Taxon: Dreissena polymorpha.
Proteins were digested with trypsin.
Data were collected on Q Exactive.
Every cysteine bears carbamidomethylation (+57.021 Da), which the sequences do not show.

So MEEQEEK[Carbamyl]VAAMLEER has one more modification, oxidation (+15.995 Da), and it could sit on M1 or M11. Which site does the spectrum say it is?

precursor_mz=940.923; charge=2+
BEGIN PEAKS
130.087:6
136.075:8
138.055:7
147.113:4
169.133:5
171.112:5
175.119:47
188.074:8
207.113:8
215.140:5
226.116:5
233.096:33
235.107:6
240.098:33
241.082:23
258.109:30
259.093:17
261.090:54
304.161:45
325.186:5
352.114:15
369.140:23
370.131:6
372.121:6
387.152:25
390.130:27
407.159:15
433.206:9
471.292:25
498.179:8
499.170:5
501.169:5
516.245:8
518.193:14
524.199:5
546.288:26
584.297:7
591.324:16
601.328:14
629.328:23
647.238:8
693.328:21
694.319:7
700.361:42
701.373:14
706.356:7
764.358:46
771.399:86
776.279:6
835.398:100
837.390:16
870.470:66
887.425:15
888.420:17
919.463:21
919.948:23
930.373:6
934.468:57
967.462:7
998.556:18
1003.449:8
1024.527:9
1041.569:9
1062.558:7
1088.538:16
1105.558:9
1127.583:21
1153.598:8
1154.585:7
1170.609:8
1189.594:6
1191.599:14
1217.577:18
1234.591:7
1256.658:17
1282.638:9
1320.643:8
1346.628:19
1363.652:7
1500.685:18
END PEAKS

ion(s): b2 at 261.090, y7 at 835.398 and y8 at 934.468 | fits: M11 | does not fit: M1. The site is M11, that is, MEEQEEK[Carbamyl]VAAM[Oxidation]LEER.

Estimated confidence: 90%
Assignments:
175.119 → y1
304.161 → y2
433.206 → y3
546.288 → y4
693.328 → y5
764.358 → y6
835.398 → y7
934.468 → y8
1105.558 → y9
1234.591 → y10
1363.652 → y11
261.090 → b2
390.130 → b3
518.193 → b4
647.238 → b5
776.279 → b6
629.328 → y5-64
700.361 → y6-64
771.399 → y7-64
870.470 → y8-64
1041.569 → y9-64
1088.538 → y9-17
1170.609 → y10-64
1217.577 → y10-17
1346.628 → y11-17
372.121 → b3-18
501.169 → b4-17
233.096 → a2
171.112 → int(VA)
240.098 → int(EQ-18)
241.082 → int(EE-18)
258.109 → int(EQ)
259.093 → int(EE)
369.140 → int(EEQ-18)
387.152 → int(EEQ)